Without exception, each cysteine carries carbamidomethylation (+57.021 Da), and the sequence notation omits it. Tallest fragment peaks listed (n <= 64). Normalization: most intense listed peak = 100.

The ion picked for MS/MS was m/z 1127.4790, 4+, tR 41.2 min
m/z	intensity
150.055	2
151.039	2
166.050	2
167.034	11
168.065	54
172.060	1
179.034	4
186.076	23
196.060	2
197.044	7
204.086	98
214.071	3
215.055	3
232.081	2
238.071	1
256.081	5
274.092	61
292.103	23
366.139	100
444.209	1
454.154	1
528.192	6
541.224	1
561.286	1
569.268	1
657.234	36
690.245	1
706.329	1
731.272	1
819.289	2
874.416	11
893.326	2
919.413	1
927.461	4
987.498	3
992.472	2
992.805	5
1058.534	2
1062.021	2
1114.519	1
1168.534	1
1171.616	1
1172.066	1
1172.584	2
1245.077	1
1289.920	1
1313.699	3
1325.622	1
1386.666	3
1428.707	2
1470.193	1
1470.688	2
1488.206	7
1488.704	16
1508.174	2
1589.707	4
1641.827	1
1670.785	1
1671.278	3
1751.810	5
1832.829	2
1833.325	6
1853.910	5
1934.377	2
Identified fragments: no ion series assigned
Potential peptides: unidentified
Measured neutral mass: 4505.887 Da

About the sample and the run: Conditions of this sample: material: plasma. Digestion of the proteins employed trypsin. The fragments were produced by HCD.